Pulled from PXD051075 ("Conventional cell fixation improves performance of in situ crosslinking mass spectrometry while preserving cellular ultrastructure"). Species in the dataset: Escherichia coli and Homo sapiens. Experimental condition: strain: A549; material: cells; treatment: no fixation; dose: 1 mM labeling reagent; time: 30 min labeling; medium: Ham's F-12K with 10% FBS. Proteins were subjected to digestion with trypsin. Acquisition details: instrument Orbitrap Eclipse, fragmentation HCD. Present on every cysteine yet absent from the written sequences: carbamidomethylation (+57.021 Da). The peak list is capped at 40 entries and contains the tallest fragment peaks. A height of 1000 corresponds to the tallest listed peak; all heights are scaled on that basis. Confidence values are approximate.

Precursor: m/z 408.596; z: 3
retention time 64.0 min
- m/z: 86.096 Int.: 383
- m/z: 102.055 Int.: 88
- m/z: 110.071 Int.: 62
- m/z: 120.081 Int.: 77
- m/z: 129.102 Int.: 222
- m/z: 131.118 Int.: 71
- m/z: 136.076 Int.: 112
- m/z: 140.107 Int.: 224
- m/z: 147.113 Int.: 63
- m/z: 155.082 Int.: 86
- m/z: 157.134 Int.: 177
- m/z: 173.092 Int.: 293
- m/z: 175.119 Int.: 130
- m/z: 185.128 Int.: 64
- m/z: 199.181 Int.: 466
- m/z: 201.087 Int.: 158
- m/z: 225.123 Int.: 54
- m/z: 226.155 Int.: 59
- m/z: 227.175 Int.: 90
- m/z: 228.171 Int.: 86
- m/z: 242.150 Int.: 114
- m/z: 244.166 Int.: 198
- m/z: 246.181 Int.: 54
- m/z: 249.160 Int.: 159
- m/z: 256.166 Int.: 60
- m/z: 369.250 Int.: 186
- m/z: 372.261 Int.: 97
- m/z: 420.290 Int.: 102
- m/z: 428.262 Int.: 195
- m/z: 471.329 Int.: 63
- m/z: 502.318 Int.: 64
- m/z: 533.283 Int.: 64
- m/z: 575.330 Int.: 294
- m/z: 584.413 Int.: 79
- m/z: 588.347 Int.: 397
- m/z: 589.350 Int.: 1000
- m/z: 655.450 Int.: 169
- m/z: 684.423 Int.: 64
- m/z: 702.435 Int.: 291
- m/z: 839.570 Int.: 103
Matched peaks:
86.096 → L/I immonium
102.055 → E immonium
129.102 → y1-H2O
147.113 → y1
173.092 → a2
201.087 → b2
226.155 → y2-H2O
244.166 → y2
369.250 → internal AIK[Propionyl]
372.261 → y3
420.290 → y7²⁺
471.329 → y4
584.413 → y5
655.450 → y6
839.570 → y7
Plausible peptides:
#1 AEAIK[Propionyl]ALVKPK [good, 90%]
Matched intensity: 34%
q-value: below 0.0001
Species: Homo sapiens
Order taken from the database: A1-E2, A3-I4